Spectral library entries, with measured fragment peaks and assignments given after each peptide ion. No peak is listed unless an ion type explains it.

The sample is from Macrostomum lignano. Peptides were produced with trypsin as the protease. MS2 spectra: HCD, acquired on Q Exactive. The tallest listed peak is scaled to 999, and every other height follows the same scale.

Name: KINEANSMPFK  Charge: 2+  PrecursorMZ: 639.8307
(101.108 51)[a1] (102.056 52)[imm E] (104.053 72)[imm M] (120.081 63)[imm F] (129.102 999)[y1-18] (130.087 169)[y1-17] (147.113 302)[y1] (224.176 46)[b2-18]
(294.182 127)[y2] (315.130 43)[int NEA] (391.234 513)[y3] (522.274 57)[y4] (723.350 46)[y6] (757.383 65)[b7] (794.388 86)[y7] (888.424 93)[b8]
(923.427 50)[y8] (1037.472 230)[y9] (1150.559 103)[y10]
Posterior probability: 99%

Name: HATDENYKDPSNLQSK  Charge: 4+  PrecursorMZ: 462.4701
(101.072 203)[imm Q] (102.056 346)[imm E] (110.072 773)[imm H] (129.103 999)[y1-18] (130.087 243)[y1-17] (136.076 503)[imm Y] (147.113 287)[y1] (181.109 164)[a2]
(185.092 80)[int PS] (198.088 80)[int QS-18] (200.140 90)[int NL-28] (209.104 600)[b2] (213.087 60)[int DP] (216.098 87)[int QS] (216.134 84)[y2-18] (217.083 100)[int TD]
(228.135 59)[int NL] (234.145 351)[y2] (244.129 75)[int KD] (292.166 64)[int YK] (310.151 104)[b3] (344.193 189)[y3-18] (345.177 301)[y3-17] (362.204 182)[y3]
(407.167 58)[b4-18] (425.179 453)[b4] (475.288 219)[y4] (528.724 93)[b9-18^2] (529.219 107)[b9-17^2] (537.729 259)[b9^2] (554.222 165)[b5] (572.304 128)[y5-17]
(589.331 234)[y5] (668.264 98)[b6] (756.391 84)[y7-17] (773.419 66)[y7] (831.326 112)[b7]
Posterior probability: 99%

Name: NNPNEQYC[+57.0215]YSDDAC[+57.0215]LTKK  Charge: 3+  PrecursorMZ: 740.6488
(101.071 127)[imm Q] (129.102 435)[y1-18] (130.086 95)[y1-17] (133.043 339)[imm C(cam)] (136.076 999)[imm Y] (147.113 171)[y1] (201.098 193)[a2] (212.066 610)[b2-17]
(229.093 458)[b2] (275.207 158)[y2] (309.118 123)[b3-17] (341.145 293)[int PNE] (360.707 73)[y6^2] (372.151 84)[int NEQ] (376.255 180)[y3] (469.204 212)[int PNEQ]
(489.340 86)[y4] (600.782 71)[y10^2] (632.269 93)[y15^3] (649.370 120)[y5] (680.798 106)[y11^2] (720.407 164)[y6] (835.432 169)[y7] (950.459 199)[y8]
(996.426 163)[y16^2] (1037.493 338)[y9] (1200.554 229)[y10] (1360.586 138)[y11] (1523.648 137)[y12]
Posterior probability: 99%

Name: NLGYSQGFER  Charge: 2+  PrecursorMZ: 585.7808
(101.071 87)[imm Q] (102.055 64)[imm E] (120.081 138)[imm F] (136.076 332)[imm Y] (158.092 54)[y1-17] (175.119 268)[y1] (193.097 141)[int GY-28] (200.139 999)[a2]
(211.108 106)[b2-17] (216.098 47)[int SQ] (221.092 36)[int GY] (228.134 453)[b2] (268.129 56)[b3-17] (285.155 144)[b3] (304.161 36)[y2] (508.251 130)[y4]
(636.308 72)[y5] (723.341 309)[y6] (886.405 127)[y7] (943.426 725)[y8]
Posterior probability: 99%